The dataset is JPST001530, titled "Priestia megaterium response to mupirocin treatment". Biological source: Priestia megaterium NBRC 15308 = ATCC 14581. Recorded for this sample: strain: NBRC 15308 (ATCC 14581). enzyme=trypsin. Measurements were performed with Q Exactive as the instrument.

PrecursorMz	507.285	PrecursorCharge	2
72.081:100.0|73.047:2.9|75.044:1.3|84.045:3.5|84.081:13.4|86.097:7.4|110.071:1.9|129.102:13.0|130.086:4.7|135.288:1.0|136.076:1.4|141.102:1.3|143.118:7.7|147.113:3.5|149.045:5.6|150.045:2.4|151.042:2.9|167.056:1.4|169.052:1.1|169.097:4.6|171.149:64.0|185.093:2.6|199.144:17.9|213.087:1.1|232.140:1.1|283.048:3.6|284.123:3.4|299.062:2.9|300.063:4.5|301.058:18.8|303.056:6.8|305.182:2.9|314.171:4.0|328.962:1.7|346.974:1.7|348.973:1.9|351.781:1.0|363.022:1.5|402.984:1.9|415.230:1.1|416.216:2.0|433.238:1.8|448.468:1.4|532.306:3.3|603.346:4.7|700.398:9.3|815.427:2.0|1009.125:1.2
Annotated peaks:
y1 +K 147.113
y3 +SA 305.182
y4 +Q 433.238
y5 +V 532.306
y6 +A 603.346
y7 +P 700.398
y8 +D 815.427
b2 +VV 199.144
b3 +D 314.171
y1-H2O 129.102
y1-NH3 130.086
y4-H2O 415.230
y4-NH3 416.216
a2 171.149
internal PA-CO 141.102
internal PA 169.097
internal DP-CO 185.093
internal DP 213.087
internal DPA 284.123
V immonium 72.081
Q-NH3 immonium 84.045
K-NH3 immonium 84.081
Shortlist:
#1 VVDPAVQSAK [99%]
Mods: none | Theoretical neutral mass: 1012.5553 Da | Matched intensity: 75% | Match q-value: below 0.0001 | Source protein: Flavin reductase like domain protein (BG04_3221, A0A0B6ATF2) | Protein's organism: Priestia megaterium